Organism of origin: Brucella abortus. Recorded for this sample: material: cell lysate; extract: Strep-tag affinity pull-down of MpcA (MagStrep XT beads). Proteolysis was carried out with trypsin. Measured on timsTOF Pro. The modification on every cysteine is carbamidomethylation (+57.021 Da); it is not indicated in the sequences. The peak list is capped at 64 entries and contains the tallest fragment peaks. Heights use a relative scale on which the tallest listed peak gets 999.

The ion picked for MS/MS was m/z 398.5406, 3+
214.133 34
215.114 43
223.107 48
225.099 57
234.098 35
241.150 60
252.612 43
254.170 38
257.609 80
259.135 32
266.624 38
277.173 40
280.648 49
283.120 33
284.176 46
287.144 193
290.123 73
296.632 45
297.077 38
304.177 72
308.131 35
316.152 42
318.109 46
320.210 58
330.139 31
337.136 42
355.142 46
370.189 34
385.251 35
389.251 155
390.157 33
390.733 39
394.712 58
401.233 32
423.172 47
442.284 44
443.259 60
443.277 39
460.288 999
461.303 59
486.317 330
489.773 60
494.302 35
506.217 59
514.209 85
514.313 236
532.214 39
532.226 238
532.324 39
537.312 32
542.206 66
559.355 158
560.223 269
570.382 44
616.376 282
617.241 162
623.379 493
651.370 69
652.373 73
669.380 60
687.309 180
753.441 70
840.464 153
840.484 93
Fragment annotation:
y3 389.251
y4 460.288
y5 559.355
y6 616.376
y7 753.441
y8 840.464
y4-NH3 443.259
b5-H2O 560.223
b6-H2O 617.241
Peptide matches:
- ESHSHGVAITR (99%)
Modified residues: none; Chemical formula: C49H80N18O17; Theoretical neutral mass: 1192.5949 Da; Precursor mass error: +4.3 ppm; Explained intensity: 36%; Cleavages seen: 6 of 10; Protein: Inosine-5'-monophosphate dehydrogenase (guaB, Q577G1); Position in protein: 478-488; Species: Brucella abortus; Measured neutral mass: 1192.600 Da; Residues the ladder does not order: E1-H3, I9-R11